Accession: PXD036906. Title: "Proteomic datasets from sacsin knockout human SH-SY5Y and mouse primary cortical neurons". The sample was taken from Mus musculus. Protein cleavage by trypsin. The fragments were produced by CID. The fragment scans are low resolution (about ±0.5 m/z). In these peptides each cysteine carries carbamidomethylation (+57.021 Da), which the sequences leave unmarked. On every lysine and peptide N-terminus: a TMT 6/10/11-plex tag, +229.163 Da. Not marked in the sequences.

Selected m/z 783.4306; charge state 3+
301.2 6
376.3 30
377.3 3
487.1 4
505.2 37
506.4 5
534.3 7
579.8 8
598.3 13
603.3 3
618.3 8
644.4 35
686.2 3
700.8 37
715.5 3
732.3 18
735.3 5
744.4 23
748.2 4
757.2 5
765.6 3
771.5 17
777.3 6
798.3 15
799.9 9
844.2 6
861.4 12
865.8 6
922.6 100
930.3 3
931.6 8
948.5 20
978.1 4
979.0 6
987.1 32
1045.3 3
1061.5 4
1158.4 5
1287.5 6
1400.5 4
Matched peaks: b1 301.2; y1 376.3; y1 iso1 377.3; y2-H2O 487.1; y2 505.2; y2 iso1 506.4; b9++ 579.8; b4 598.3; y3 618.3; b10++ 644.4; b11++ 700.8; y4 732.3; b12-H2O++ 735.3; b12++ 744.4; b6 798.3; b13-H2O++ 799.9; y5 861.4; b14++ 865.8; b15++ 922.6; y6 948.5; b16-H2O++ 978.1; b16++ 987.1; b8 1045.3; y7 1061.5; b10 1287.5; b11 1400.5
Peptide call: APTVSISCLELSENLEK
Estimated confidence: firm
Competing matches: none
Modified residues: only the fixed ones; Molecular formula: C96[13C]8H176N22[15N]2O34S; Calculated monoisotopic mass: 2347.2711 Da; Precursor mass error: -0.5 ppm; Share of listed intensity explained: 85%; Cleavages seen: 12 of 16; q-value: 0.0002; Organism: Mus musculus; Residues the ladder does not order: P2-V4, S5-I6, S7-C8